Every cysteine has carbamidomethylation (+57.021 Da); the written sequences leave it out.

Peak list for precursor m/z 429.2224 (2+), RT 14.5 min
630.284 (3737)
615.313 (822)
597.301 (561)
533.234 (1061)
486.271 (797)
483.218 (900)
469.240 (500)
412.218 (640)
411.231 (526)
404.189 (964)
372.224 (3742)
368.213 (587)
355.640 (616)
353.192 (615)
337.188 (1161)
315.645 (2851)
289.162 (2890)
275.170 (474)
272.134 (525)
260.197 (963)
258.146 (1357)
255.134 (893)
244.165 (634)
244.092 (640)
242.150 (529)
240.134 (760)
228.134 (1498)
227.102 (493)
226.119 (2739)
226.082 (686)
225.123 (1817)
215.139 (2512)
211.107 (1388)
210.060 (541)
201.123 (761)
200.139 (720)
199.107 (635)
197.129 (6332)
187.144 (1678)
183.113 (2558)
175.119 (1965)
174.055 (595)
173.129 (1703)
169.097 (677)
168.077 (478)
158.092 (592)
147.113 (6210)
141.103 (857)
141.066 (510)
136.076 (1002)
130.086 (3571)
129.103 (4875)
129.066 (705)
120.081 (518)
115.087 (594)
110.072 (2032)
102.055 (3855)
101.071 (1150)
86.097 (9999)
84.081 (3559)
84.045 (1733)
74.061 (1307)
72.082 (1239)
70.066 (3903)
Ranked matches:
  ELENPQK - 0.99
Modified residues: none | Formula: C36H60N10O14 | Calculated monoisotopic mass: 856.4290 Da | Mass error: +1.4 ppm | Explained intensity: 48% | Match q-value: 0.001 | From protein: CDK5RAP3 protein homolog (cdkr-3, Q9U2Y2) | Residues: 388-394 | Species: Caenorhabditis elegans | Measured neutral mass: 856.430 Da | Order not fixed by the main ion series: E1-L2
Assigned peaks: immonium L/I = 86.10 | y1+ = 147.11 | y1-H2O+ = 129.10 | immonium P = 70.07 | a1+ = 102.06 | y3+ = 372.22 | y1-NH3+ = 130.09 | immonium K-NH3 = 84.08 | a2+ = 215.14 | b2-H2O+ = 225.12 | immonium E-H2O = 84.05 | y2-NH3+ = 258.15 | immonium Q = 101.07 | y5+ = 615.31 | y4+ = 486.27 | y5-H2O+ = 597.30 | y4-NH3+ = 469.24 | y2+ = 275.17

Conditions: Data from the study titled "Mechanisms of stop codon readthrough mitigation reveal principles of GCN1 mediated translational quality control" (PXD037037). Organisms in this study: Caenorhabditis elegans and Homo sapiens. Digestion: trypsin. MS2 spectra: HCD, acquired on Q Exactive HF.